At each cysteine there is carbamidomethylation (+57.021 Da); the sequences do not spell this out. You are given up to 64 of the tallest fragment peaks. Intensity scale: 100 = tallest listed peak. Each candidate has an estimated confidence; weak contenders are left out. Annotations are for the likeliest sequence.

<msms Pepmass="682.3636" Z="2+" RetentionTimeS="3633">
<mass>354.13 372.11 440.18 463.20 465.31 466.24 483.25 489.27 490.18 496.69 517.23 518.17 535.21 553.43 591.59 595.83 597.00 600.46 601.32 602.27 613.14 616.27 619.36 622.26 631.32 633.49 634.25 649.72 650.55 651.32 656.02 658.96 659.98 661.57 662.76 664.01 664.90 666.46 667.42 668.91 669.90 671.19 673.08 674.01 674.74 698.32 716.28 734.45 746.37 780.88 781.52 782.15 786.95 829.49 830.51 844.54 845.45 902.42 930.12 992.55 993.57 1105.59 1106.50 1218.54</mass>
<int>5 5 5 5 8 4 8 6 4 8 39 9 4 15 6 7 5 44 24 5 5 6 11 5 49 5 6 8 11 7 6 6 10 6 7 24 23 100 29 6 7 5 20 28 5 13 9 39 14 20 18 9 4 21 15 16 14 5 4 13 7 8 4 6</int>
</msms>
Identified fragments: b3-H2O (354.13) | b3 (372.11) | b4-H2O (517.23) | b4-H2O isotope (518.17) | b4 (535.21) | y9++ (553.43) | y6 (666.46) | y6 isotope (667.42) | b5 (698.32) | y7 (829.49) | y8 (992.55) | y8 isotope (993.57) | y9 (1105.59) | y9 isotope (1106.50)
Plausible peptides:
* EELYM(diox)PPLVIK: 30%
* anything else: 70%

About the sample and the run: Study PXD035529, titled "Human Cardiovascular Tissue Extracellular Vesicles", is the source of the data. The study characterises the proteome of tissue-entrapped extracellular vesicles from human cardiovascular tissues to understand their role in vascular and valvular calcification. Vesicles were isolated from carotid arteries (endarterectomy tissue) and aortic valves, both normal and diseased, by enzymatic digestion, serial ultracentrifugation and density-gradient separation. Tissue enzymatic digestion, serial (ultra)centrifugation, iodixanol density-gradient EV isolation; peptides on Easy-nLC1000 with C18 trap and EASY-Spray column, 90 min gradient, Orbitrap Fusion Lumos, CID ion-trap MS/MS, iodixanol mass excluded. Recorded for this sample: organism: Homo sapiens; material: aortic valve tissue extracellular vesicles. Cleavage enzyme: trypsin. Instrument: Orbitrap Fusion Lumos (fragmentation by CID). Low-resolution MS/MS; allow 0.5 m/z on fragment masses.